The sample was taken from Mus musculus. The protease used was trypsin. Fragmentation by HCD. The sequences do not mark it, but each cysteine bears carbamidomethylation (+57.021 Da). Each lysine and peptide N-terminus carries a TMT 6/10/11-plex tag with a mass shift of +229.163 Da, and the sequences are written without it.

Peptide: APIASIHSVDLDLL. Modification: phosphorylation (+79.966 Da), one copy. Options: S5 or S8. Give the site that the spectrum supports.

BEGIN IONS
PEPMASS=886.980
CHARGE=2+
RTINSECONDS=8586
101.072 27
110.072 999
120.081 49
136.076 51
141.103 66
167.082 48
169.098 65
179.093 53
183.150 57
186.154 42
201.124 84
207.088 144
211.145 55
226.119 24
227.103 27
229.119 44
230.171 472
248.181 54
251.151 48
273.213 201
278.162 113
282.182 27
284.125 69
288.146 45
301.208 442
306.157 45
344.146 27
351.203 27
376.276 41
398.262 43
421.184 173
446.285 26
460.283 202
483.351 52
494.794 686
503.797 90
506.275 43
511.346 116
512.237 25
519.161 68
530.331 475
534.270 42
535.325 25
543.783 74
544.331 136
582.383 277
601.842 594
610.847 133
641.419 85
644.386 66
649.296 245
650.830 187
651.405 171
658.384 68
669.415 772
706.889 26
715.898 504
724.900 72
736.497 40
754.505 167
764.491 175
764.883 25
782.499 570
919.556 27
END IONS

The answer is S8, corresponding to APIASIHS[+79.9663]VDLDLL. S8 fits b7++ at 460.283, b5 at 669.415 and b6 at 782.499; the alternative, S5, fails to.

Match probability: 0.99
Peaks accounted for: 301.208 -> b1, 398.262 -> b2, 511.346 -> b3, 582.383 -> b4, 669.415 -> b5, 782.499 -> b6, 919.556 -> b7, 460.283 -> b7++, 543.783 -> b8++, 650.830 -> b10++, 764.883 -> b12++, 651.405 -> b5-H2O, 764.491 -> b6-H2O, 494.794 -> b8-H3PO4++, 544.331 -> b9-H3PO4++, 601.842 -> b10-H3PO4++, 658.384 -> b11-H3PO4++, 715.898 -> b12-H3PO4++, 273.213 -> a1, 483.351 -> a3, 641.419 -> a5, 754.505 -> a6, 183.150 -> PI-CO internal, 201.124 -> SI internal, 211.145 -> PI internal, 229.119 -> DL internal, 251.151 -> IH internal, 282.182 -> PIA internal, 344.146 -> DLD internal, 519.161 -> HS[+79.9663]VD internal, 110.072 -> imm. H, 230.171 -> tag ion